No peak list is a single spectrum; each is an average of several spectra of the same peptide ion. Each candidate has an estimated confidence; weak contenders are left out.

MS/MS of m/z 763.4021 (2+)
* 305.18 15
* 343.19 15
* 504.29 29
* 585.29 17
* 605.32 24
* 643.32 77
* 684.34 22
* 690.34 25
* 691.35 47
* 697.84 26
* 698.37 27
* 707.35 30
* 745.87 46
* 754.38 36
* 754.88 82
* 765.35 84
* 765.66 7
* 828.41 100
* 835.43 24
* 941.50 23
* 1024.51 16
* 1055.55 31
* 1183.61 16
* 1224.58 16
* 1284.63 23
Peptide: LQTQNIHSTPTASK - near certain, 99%
Molecular formula: C64H108N20O23
Theoretical neutral mass: 1524.7896 Da
Backbone bonds with an ion: 7 of 13
Ion assignments:
* 305.18 15 y3
* 343.19 15 b3
* 504.29 29 n/a
* 585.29 17 b5
* 605.32 24 n/a
* 643.32 77 n/a
* 684.34 22 n/a
* 690.34 25 b13^2+
* 691.35 47 y7
* 697.84 26 y13-H2O^2+
* 698.37 27 b6
* 707.35 30 n/a
* 745.87 46 n/a
* 754.38 36 prec-H2O^2+
* 754.88 82 prec-NH3^2+
* 765.35 84 n/a
* 765.66 7 n/a
* 828.41 100 y8
* 835.43 24 b7
* 941.50 23 n/a
* 1024.51 16 n/a
* 1055.55 31 n/a
* 1183.61 16 n/a
* 1224.58 16 n/a
* 1284.63 23 y12

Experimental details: The sample was taken from Zea mays. Ions fragmented via CID.